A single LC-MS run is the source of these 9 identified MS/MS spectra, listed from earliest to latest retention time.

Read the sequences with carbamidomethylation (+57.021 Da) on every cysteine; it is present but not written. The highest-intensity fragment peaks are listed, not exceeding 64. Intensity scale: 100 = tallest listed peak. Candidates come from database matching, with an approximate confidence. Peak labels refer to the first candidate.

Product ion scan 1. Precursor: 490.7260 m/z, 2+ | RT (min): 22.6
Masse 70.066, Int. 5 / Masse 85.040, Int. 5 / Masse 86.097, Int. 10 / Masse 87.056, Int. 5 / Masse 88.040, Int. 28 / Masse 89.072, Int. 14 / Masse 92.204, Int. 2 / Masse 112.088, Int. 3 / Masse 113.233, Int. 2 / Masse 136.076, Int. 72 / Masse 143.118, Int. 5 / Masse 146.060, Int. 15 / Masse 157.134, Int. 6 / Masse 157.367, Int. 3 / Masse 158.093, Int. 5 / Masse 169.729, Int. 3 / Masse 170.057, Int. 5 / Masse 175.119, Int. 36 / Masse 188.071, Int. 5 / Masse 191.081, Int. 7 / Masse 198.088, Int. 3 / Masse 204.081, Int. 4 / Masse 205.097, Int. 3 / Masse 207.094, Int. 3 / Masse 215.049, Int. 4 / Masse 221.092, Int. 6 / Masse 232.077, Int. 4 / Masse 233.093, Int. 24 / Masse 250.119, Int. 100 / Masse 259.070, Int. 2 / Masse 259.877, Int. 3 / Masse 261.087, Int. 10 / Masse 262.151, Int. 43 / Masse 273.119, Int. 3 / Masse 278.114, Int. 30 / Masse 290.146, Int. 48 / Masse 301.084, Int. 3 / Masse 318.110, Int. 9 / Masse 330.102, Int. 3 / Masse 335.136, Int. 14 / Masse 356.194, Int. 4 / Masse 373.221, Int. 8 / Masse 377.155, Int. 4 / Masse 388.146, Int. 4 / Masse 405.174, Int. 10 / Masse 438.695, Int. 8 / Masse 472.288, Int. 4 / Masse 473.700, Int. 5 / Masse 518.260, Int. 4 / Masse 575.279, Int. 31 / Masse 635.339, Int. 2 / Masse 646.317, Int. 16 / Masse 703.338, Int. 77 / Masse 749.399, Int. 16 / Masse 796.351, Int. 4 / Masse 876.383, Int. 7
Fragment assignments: y1 +R (175.119), y2 +D (290.146), y3 +D (405.174), y4 +I (518.260), y5 +G (575.279), y6 +A (646.317), y7 +G (703.338), b2 +NY (278.114), b3 +G (335.136), y1-NH3 (158.093), y2-NH3 (273.119), y3-NH3 (388.146), b2-NH3 (261.087), b3-NH3 (318.110), a1 (87.056), a2 (250.119), internal-YG (221.092), immonium L/I (86.097), immonium D (88.040), immonium R-NH3 (112.088), immonium Y (136.076)
Match: NYGAGIDDR (99%)
PTMs: none | Theoretical neutral mass: 979.4359 Da | Cleavages seen: 7 of 8

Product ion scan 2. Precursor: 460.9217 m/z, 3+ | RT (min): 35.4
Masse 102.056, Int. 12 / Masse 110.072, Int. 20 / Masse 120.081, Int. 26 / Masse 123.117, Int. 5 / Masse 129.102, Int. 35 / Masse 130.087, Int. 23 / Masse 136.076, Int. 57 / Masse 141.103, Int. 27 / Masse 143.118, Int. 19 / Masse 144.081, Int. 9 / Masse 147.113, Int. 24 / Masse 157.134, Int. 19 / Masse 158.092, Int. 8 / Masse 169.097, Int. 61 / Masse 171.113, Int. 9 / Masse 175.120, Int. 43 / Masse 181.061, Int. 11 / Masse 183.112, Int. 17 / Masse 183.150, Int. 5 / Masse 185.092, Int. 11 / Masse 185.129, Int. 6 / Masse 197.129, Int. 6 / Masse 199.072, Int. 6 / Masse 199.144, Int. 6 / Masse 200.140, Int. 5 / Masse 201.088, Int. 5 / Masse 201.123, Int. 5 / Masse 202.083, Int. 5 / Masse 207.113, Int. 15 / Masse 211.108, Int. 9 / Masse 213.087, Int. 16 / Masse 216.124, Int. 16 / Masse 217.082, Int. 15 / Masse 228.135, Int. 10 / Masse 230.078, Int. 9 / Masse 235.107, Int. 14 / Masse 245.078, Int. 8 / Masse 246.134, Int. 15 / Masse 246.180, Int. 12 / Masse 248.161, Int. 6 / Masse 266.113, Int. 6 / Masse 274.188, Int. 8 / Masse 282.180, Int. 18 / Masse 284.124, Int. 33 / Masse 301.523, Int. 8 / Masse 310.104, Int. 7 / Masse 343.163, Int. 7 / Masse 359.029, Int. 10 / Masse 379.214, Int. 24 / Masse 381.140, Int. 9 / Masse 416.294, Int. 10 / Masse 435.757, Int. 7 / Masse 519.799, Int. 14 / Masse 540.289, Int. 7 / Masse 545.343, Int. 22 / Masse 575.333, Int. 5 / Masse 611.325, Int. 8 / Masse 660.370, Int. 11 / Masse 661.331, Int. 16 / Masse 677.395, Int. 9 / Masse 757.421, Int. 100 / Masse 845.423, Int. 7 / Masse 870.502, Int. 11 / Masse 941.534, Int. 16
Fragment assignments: y1 +R (175.120), y3 +LK (416.294), y4 +E (545.343), y5 +D (660.370), y6 +P (757.421), y6++ (379.214), y7 +L (870.502), y7++ (435.757), y8 +A (941.534), y9++ +P (519.799), b2 +IN (228.135), b3 +D (343.163), y1-NH3 (158.092), b2-NH3 (211.108), a2 (200.140), internal-PAL (282.180), internal-DPA (284.124), immonium E (102.056)
Match: INDPALPDELKR (99%)
PTMs: none | Theoretical neutral mass: 1379.7409 Da | Cleavages seen: 9 of 11

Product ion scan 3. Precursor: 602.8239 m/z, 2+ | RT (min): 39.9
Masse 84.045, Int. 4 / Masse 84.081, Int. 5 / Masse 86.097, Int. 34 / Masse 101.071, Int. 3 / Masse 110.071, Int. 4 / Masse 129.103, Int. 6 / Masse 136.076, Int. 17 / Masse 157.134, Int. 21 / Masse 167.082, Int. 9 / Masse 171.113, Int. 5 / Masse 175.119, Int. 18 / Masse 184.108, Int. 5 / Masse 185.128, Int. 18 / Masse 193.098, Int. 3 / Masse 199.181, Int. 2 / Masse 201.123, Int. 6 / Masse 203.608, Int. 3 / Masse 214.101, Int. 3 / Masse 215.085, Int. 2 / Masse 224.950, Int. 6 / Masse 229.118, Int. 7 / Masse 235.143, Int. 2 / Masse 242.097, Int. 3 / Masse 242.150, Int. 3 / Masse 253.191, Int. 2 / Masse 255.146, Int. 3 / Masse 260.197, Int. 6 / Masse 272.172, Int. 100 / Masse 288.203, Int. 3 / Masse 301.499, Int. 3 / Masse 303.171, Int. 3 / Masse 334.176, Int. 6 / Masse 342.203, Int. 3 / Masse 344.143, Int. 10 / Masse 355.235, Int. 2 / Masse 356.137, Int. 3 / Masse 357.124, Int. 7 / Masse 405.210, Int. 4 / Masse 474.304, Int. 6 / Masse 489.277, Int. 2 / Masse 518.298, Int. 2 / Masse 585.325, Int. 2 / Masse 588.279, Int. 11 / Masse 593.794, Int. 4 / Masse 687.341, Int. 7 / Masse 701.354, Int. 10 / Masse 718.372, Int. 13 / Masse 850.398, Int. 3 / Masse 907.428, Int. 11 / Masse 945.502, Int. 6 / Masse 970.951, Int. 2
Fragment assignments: y1 +R (175.119), y2 +P (272.172), y6 (588.279), y7 +V (687.341), y8 +Y (850.398), y9 +G (907.428), b2 +AL (185.128), b4 +LG (355.235), b5 +Y (518.298), y2-NH3 (255.146), a2 (157.134), internal-LG (171.113), internal-LGY (334.176), immonium L/I (86.097), immonium Y (136.076)
Match: ALLGYVGGSDPR (99%)
PTMs: none | Theoretical neutral mass: 1203.6248 Da | Cleavages seen: 7 of 11

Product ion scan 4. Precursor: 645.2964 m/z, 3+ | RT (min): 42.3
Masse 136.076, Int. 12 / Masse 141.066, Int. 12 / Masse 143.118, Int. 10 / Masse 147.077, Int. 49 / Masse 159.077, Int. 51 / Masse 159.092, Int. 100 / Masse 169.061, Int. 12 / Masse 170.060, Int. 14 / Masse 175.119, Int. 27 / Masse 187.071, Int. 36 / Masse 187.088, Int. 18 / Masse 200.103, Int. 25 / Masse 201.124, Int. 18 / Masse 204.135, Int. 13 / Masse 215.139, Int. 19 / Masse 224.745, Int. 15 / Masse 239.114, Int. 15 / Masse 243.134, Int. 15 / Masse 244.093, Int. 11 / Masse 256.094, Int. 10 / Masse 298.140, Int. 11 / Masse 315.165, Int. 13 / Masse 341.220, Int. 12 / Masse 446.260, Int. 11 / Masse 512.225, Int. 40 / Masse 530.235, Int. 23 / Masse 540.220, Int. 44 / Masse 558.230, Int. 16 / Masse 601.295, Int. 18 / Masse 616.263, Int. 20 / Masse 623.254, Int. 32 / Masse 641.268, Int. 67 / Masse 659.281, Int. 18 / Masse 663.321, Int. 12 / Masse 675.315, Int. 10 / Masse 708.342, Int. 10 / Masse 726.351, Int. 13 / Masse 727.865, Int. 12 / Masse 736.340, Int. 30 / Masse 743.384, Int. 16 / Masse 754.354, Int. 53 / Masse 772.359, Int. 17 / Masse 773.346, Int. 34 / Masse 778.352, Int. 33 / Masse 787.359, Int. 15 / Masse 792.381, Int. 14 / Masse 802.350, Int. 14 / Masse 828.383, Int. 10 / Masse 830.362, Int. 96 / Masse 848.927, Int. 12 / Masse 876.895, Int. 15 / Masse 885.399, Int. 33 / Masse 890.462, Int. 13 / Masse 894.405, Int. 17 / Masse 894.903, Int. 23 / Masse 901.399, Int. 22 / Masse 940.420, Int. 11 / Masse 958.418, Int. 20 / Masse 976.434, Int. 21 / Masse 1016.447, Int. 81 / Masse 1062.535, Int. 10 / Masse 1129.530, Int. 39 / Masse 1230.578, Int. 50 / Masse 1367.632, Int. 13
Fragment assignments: y2 +AG (147.077), y10 (976.434), b2 +EG (187.071), b5 +SFH (558.230), b6 +T (659.281), b7 +L (772.359), b14++ (787.359), b16++ +VD (894.405), y3-H2O (244.093), y9-H2O (901.399), y10-H2O (958.418), b2-H2O (169.061), b3-H2O (256.094), b5-H2O (540.220), b6-H2O (641.268), b7-H2O (754.354), b14-H2O++ (778.352), b15-NH3++ (828.383), b16-H2O++ (885.399), a2 (159.077), a5 (530.235), internal-TL (215.139), internal-HT (239.114), immonium W (159.092), b16++ iso1 (894.903)
Match: EGSFHTLWGGDRTEVDAG (90%)
PTMs: none | Theoretical neutral mass: 1932.8602 Da | Cleavages seen: 7 of 17

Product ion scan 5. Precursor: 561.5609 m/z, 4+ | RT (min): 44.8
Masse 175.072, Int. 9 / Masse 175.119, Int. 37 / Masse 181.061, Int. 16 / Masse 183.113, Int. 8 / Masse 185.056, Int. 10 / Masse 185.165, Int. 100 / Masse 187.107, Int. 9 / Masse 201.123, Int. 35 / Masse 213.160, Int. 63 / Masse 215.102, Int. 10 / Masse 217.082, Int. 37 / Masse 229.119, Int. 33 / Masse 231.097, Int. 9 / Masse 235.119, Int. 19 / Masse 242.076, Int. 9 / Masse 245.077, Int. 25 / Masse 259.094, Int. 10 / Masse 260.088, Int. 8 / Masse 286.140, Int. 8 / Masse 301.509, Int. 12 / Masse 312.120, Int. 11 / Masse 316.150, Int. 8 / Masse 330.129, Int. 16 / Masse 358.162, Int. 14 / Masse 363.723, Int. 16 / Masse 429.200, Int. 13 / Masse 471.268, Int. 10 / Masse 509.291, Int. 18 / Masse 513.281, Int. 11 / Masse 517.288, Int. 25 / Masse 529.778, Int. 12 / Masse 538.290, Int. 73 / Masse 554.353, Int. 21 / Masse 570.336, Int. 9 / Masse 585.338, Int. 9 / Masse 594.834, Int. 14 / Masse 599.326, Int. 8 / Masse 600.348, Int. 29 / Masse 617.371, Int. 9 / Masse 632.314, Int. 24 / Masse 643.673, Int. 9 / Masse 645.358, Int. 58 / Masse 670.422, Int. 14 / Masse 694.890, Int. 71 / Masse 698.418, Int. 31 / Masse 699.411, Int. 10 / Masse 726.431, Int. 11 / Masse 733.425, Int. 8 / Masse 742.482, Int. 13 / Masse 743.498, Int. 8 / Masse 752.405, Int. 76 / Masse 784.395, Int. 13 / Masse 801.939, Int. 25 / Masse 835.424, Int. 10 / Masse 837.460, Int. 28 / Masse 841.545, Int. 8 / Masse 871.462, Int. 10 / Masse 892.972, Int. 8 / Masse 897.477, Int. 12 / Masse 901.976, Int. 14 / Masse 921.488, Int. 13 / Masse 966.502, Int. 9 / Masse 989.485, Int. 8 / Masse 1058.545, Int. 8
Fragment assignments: y1 +R (175.119), y5 (471.268), y6 +V (570.336), y7 +R (726.431), y7++ (363.723), y10++ +PHD (538.290), y11++ +L (594.834), y12++ +T (645.358), y13++ +V (694.890), y14++ +D (752.405), y15++ +V (801.939), y17++ +EA (901.976), y18++ +E (966.502), b2 +VL (213.160), y10-NH3 (1058.545), y10-NH3++ (529.778), y17-H2O++ (892.972), a2 (185.165), internal-VT-H2O (183.113), internal-VD-CO (187.107), internal-VT (201.123), internal-VD (215.102), internal-VE (229.119), internal-EE-CO (231.097), internal-PH (235.119), internal-EE (259.094), internal-AVD (286.140), internal-EEA-H2O (312.120), internal-DVT (316.150), internal-EEA (330.129), internal-VEE (358.162), internal-VEEA (429.200)
Match: VLVEEAVDVTLPHDRVPAGAR (99%)
PTMs: none | Theoretical neutral mass: 2242.2070 Da | Cleavages seen: 13 of 20

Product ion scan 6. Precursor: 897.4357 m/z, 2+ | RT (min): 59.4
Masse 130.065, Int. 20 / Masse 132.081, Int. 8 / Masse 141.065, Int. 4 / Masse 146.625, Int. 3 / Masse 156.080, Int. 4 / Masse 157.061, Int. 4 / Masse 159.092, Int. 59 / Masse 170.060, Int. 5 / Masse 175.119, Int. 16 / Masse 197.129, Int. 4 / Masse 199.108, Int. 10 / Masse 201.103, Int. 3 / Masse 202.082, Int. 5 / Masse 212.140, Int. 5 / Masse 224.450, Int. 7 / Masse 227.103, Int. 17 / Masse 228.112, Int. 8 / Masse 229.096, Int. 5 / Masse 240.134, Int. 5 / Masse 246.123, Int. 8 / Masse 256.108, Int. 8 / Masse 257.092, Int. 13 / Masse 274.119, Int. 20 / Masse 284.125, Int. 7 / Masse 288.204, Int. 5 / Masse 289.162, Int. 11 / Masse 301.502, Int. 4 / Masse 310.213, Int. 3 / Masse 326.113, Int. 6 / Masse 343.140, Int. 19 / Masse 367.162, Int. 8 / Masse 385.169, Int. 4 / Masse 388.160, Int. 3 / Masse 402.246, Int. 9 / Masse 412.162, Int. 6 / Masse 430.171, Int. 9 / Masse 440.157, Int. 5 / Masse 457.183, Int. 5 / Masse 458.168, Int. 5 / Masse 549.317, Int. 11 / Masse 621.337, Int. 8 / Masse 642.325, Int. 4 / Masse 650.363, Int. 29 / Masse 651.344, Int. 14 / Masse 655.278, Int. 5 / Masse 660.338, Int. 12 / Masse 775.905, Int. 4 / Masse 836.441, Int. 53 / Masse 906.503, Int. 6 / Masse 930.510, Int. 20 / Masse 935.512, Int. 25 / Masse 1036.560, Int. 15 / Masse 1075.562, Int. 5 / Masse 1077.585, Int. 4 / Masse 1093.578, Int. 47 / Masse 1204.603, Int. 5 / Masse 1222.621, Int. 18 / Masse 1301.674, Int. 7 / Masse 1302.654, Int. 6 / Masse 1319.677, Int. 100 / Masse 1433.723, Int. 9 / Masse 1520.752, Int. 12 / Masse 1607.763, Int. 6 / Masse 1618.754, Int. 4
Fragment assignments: y1 +R (175.119), y2 +L (288.204), y3 +N (402.246), y4 +F (549.317), y5 +T (650.363), y6 +W (836.441), y7 +V (935.512), y8 +T (1036.560), y9 +G (1093.578), y10 +E (1222.621), y11 +P (1319.677), y11++ (660.338), y12 +N (1433.723), y13 +S (1520.752), b2 +WS (274.119), y9-H2O (1075.562), y10-H2O (1204.603), y11-H2O (1301.674), y11-NH3 (1302.654), b2-H2O (256.108), b3-H2O (343.140), b4-H2O (457.183), b4-NH3 (458.168), a2 (246.123), internal-PE-CO (199.108), internal-SN (202.082), internal-PE (227.103), internal-PEG (284.125), internal-PEGT (385.169), immonium W (159.092)
Match: WSSNPEGTVWTFNLR (99%)
PTMs: none | Theoretical neutral mass: 1792.8533 Da | Cleavages seen: 13 of 14

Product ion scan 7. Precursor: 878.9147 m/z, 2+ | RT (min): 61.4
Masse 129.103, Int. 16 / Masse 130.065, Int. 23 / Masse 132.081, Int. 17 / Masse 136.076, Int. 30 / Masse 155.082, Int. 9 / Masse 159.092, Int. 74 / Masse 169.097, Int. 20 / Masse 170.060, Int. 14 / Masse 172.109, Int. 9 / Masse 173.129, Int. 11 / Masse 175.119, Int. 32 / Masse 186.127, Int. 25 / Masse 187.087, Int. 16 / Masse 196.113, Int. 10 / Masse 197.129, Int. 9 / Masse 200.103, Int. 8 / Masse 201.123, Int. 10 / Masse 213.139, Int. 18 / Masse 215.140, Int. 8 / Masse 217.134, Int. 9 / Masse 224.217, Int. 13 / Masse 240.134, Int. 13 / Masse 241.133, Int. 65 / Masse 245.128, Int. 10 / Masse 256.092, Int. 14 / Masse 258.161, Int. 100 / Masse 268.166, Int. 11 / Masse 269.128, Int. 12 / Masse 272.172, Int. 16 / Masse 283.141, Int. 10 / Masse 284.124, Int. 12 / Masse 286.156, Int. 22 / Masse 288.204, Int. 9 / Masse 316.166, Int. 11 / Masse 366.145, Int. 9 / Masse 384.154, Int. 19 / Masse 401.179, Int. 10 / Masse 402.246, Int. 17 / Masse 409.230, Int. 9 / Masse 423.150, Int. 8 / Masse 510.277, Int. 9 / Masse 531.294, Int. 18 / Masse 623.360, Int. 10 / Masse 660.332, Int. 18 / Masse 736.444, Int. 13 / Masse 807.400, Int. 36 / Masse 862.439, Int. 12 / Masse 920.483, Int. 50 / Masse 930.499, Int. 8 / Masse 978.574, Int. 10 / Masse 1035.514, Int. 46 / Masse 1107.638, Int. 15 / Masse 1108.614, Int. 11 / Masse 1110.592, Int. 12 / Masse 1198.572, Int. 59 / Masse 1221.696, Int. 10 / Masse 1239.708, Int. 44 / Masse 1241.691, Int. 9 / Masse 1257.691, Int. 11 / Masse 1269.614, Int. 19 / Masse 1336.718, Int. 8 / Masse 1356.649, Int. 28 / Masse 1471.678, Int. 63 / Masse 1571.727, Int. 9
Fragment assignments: y1 +R (175.119), y2 +I (288.204), y3 +N (402.246), y4 +E (531.294), y5 +E (660.332), y6 +F (807.400), y7 +L (920.483), y8 +D (1035.514), y9 +Y (1198.572), y10 +A (1269.614), y11 +S (1356.649), y12 +D (1471.678), b2 +WV (286.156), b3 +D (401.179), a2 (258.161), immonium Y (136.076), immonium W (159.092)
Match: WVDSAYDLFEENIR (99%)
PTMs: none | Theoretical neutral mass: 1755.8104 Da | Cleavages seen: 12 of 13
Further peaks fit a co-eluting peptide: ISGYDLEELLLTHPR/2 at m/z 878.47, with b2 (201.123), y2 (272.172), y3 (409.230), y4 (510.277), y5 (623.360), y6 (736.444), y8 (978.574)

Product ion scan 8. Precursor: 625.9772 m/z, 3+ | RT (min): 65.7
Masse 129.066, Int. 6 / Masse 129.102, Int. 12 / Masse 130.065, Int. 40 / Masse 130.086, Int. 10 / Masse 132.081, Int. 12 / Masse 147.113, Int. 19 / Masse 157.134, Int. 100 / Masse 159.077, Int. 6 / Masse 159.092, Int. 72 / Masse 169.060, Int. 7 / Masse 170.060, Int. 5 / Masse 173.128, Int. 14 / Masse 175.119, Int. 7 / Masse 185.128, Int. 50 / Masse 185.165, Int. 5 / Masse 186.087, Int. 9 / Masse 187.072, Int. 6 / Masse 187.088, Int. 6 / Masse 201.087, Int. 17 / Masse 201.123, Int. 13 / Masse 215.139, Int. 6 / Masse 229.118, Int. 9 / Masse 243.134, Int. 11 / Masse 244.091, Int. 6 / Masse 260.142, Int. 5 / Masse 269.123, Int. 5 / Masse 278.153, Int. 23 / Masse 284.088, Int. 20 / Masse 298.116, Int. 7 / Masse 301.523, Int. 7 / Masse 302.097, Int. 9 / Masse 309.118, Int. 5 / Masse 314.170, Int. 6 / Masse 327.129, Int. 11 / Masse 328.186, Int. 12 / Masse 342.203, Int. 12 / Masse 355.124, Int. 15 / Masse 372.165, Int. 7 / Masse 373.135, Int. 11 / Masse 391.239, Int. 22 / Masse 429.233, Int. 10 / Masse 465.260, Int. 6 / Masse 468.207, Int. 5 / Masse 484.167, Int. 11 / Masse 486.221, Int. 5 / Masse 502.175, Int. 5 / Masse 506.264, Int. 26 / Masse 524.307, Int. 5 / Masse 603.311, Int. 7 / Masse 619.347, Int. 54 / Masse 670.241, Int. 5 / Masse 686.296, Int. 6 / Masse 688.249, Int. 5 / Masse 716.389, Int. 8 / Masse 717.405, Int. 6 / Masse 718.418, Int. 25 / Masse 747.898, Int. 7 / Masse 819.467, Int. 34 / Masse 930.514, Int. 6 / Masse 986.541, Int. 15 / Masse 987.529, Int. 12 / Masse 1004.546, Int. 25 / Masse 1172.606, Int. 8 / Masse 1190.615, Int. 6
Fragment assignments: y1 +K (147.113), y2 +M (278.153), y3 +L (391.239), y4 +D (506.264), y5 +L (619.347), y6 +V (718.418), y7 +T (819.467), y9 +GQ (1004.546), y10 +W (1190.615), b2 +AL (185.128), b3 +E (314.170), b5 +GD (486.221), b7 +AE (686.296), y1-H2O (129.102), y1-NH3 (130.086), y2-H2O (260.142), y8-H2O++ (465.260), y9-H2O (986.541), y9-NH3 (987.529), y10-H2O (1172.606), b5-H2O (468.207), a2 (157.134), internal-EG-CO (159.077), internal-EG-H2O (169.060), internal-TV-CO (173.128), internal-GQ (186.087), internal-EG (187.072), internal-AE (201.087), internal-TV (201.123), internal-LE-CO (215.139), internal-LD (229.118), internal-LE (243.134), internal-GDA (244.091), internal-EGD-H2O (284.088), internal-EGD (302.097), internal-VLD (328.186), internal-LDL (342.203), internal-WGQ (372.165), internal-EGDA (373.135), internal-TVLD (429.233), immonium W (159.092)
Match: ALEGDAEWGQTVLDLMK (99%)
PTMs: none | Theoretical neutral mass: 1874.9084 Da | Cleavages seen: 12 of 16

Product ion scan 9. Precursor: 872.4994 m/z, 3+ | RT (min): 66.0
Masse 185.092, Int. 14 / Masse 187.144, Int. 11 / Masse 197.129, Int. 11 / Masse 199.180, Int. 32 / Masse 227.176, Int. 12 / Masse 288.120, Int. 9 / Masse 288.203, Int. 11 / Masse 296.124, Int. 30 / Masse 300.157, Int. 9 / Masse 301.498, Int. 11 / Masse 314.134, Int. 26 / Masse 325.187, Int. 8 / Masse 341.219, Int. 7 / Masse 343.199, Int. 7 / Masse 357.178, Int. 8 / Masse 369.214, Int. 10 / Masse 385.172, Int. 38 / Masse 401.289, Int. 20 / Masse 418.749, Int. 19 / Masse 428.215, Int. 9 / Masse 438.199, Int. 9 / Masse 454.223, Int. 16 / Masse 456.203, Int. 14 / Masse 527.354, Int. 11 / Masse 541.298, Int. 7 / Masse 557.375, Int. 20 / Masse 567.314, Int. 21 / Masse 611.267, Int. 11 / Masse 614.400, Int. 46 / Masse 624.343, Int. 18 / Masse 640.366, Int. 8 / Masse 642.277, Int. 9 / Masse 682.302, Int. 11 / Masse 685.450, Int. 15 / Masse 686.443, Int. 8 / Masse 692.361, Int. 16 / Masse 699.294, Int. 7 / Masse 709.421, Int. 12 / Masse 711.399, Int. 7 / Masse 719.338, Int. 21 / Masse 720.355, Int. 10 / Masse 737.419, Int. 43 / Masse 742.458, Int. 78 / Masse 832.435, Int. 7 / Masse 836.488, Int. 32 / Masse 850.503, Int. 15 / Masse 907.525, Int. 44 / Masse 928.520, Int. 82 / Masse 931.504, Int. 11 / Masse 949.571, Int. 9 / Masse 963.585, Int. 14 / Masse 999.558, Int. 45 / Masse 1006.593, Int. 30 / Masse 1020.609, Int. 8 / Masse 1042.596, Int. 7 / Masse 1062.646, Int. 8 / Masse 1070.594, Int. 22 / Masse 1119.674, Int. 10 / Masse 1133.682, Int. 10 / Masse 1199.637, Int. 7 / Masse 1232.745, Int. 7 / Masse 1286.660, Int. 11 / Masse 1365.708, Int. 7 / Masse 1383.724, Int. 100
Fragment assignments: y2 +LR (288.203), y3 +L (401.289), y5 +GV (557.375), y6 +G (614.400), y8 +GA (742.458), y10 +GE (928.520), y11 +A (999.558), y12 +A (1070.594), y13 +E (1199.637), y14 +S (1286.660), y15 +P (1383.724), y15++ (692.361), b2 +LI (227.176), b9 (850.503), b10 +L (963.585), b11 +V (1062.646), b12 +A (1133.682), b13 +V (1232.745), y15-H2O (1365.708), a2 (199.180), internal-PS (185.092), internal-PV (197.129), internal-SEA (288.120), internal-PSE-H2O (296.124), internal-ELG (300.157), internal-PSE (314.134), internal-PVGA (325.187), internal-GLVA (341.219), internal-VGAE (357.178), internal-PSEA (385.172), internal-PVGAEL (567.314)
Match: LIPVGAELGLVAVPSEAAGEGAGGVLLR (98%)
PTMs: none | Theoretical neutral mass: 2614.4694 Da | Cleavages seen: 16 of 27

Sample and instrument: Taxonomy: Streptomyces peucetius subsp. caesius. Cleavage enzyme: trypsin. Mass spectrometer: Q Exactive HF. Fragmentation method: HCD.